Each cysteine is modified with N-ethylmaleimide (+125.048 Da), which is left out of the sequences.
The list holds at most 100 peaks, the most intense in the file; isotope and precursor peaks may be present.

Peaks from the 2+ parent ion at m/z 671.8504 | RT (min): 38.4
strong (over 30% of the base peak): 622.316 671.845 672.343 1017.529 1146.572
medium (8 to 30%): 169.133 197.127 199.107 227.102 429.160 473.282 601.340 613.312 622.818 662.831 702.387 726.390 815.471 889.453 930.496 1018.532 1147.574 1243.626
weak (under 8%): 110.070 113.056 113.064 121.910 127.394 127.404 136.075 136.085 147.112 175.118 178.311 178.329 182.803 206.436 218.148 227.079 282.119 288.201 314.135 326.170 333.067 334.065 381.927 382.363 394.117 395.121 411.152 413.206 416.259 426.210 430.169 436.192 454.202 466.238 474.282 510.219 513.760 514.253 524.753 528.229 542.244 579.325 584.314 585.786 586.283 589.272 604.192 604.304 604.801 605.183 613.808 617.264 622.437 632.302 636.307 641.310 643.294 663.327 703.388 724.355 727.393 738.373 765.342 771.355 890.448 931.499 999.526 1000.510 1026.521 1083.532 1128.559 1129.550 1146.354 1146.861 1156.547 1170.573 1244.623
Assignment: VPESDLTQGQLR
Match probability: 99%
Molecular formula: C56H95N17O21
Theoretical neutral mass: 1341.6888 Da
Bonds covered: 11 of 11
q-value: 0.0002
Observed mass: 1341.686 Da
Cleavage: one end was not made by the enzyme
What each peak is: 169.13 -> a2; 175.12 -> y1; 197.13 -> b2; 199.11 -> int(PE-CO); 227.10 -> int(PE); 288.20 -> y2; 314.14 -> int(PES); 326.17 -> b3; 413.21 -> b4; 416.26 -> y3; 429.16 -> int(PESD); 473.28 -> y4; 474.28 -> y4 M+1; 510.22 -> b5-H2O; 528.23 -> b5; 542.24 -> int(PESDL); 584.31 -> y5-NH3; 601.34 -> y5; 613.31 -> y11-H2O++; 613.81 -> y11-H2O++ M+1; 622.32 -> y11++; 622.82 -> y11++ M+1; 641.31 -> b6; 643.29 -> int(PESDLT); 671.85 -> parent++; 672.34 -> parent++ M+1; 702.39 -> y6; 703.39 -> y6 M+1; 724.36 -> b7-H2O; 815.47 -> y7; 930.50 -> y8; 931.50 -> y8 M+1; 999.53 -> y9-H2O; 1000.51 -> y9-NH3; 1017.53 -> y9; 1018.53 -> y9 M+1; 1128.56 -> y10-H2O; 1146.57 -> y10; 1147.57 -> y10 M+1; 1243.63 -> y11; 1244.62 -> y11 M+1

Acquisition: Species listed for the study: Yarrowia lipolytica and Rhodotorula toruloides. Sample details: strain: IFO0880; material: cells; method: label-free data-dependent acquisition, Orbitrap Fusion Lumos. Protein cleavage by trypsin. Fragmented using HCD.